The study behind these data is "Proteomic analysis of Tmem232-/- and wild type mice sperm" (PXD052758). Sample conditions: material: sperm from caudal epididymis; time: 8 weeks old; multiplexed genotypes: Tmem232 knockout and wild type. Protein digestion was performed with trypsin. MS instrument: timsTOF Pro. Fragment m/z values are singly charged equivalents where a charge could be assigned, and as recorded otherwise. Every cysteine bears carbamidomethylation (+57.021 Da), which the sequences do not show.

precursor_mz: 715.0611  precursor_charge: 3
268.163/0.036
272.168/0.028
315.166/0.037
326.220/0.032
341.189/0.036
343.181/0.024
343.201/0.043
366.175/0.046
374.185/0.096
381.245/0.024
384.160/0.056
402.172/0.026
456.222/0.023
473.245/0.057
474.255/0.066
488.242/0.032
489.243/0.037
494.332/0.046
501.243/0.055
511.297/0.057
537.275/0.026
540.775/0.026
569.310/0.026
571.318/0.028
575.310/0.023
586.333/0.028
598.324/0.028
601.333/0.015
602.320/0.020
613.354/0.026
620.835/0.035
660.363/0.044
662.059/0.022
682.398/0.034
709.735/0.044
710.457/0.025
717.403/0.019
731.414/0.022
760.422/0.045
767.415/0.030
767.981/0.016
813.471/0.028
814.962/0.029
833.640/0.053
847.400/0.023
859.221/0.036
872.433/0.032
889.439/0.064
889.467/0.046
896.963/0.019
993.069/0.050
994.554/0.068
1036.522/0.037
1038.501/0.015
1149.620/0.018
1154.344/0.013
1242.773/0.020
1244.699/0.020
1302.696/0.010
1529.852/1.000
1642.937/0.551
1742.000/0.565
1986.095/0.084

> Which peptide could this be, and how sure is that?
SAGWVIPIGLLFCKLSEPR
Probability correct: 99%
Alternative assignments: nothing close

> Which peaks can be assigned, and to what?
272.17 y2; 374.19 a4; 384.16 b4-H2O; 402.17 b4; 488.24 y4; 494.33 internal PIGLL; 501.24 b5; 575.31 y9++; 601.33 y5; 660.36 y11++; 813.47 y14-NH3++; 872.43 y7-NH3; 889.47 y7; 993.07 y17++; 994.55 b10; 1036.52 y8; 1149.62 y9; 1244.70 y10-H2O; 1302.70 y11-NH3; 1529.85 y13; 1642.94 y14; 1742.00 y15

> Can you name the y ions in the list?
y2, y4, y5, y7, y8, y9, y11, y13, y14, y15 and y17.

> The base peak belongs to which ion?
The ion y13 gives the peak at m/z 1529.852; it corresponds to the last 13 residues (PIGLLFCKLSEPR), charge 1+.

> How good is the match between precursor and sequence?
Error -2.1 ppm vs. calculated m/z 715.0626.

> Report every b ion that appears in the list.
b4, b5 and b10.